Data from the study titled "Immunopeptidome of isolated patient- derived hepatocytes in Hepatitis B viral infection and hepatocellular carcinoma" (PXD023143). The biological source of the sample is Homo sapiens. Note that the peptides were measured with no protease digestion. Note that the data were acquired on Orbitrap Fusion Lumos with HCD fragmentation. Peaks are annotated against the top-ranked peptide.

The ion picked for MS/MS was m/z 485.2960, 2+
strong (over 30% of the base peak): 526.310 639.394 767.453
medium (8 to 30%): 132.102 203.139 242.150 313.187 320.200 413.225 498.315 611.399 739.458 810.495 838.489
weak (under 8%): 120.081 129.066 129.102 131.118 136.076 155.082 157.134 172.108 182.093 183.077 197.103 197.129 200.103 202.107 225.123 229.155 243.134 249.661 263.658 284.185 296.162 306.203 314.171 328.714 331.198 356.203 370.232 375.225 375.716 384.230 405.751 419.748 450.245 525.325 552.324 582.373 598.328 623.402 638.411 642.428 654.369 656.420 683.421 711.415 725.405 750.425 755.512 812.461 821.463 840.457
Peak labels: 132.102 -> y1, 203.139 -> y2, 331.198 -> y3, 356.203 -> b3, 413.225 -> b4, 526.310 -> b5, 263.658 -> b5(2+), 639.394 -> b6, 320.200 -> b6(2+), 767.453 -> b7, 384.230 -> b7(2+), 838.489 -> b8, 419.748 -> b8(2+), 313.187 -> y3-18, 314.171 -> y3-17, 750.425 -> b7-17, 375.225 -> b7-18(2+), 375.716 -> b7-17(2+), 821.463 -> b8-17, 498.315 -> a5, 611.399 -> a6, 739.458 -> a7, 810.495 -> a8, 129.066 -> internal-AG, 172.108 -> internal-QA-28, 200.103 -> internal-QA, 242.150 -> internal-IQ
Proposed sequence: RQAGIIQAL
Confidence: 99%
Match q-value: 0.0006
Protein match: Serine-protein kinase ATM (ATM, Q13315)
Protein positions: 2060-2068
Organism: Homo sapiens